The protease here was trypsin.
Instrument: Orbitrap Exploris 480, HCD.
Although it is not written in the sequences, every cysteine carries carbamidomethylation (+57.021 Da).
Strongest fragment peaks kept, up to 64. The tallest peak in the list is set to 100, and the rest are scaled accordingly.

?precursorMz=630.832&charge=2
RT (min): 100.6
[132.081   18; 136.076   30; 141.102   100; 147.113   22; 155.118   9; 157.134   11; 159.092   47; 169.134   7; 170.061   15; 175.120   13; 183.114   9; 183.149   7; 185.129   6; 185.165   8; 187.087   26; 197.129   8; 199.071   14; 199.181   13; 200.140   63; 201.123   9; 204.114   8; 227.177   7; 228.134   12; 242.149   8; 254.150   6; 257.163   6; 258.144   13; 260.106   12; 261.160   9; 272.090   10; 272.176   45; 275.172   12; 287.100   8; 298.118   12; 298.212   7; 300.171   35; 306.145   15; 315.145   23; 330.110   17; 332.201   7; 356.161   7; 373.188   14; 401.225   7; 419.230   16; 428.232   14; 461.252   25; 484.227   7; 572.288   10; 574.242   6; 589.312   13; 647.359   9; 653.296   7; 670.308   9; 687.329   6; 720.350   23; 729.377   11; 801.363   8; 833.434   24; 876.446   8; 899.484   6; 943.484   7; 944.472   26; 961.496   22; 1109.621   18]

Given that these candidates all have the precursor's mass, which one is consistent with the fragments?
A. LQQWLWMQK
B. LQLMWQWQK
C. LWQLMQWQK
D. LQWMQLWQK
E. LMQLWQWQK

Option C: LWQLMQWQK. Compare the matched b and y ions: 3 for A, 5 for B, 9 for C, 7 for D and 5 for E.

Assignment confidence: 0.99
Annotation: 147.113 y1; 275.172 y2; 461.252 y3; 589.312 y4; 720.350 y5; 833.434 y6; 961.496 y7; 300.171 b2; 428.232 b3; 257.163 y2-H2O; 258.144 y2-NH3; 572.288 y4-NH3; 944.472 y7-NH3; 272.176 a2; 574.242 internal-MQWQ; 159.092 imm W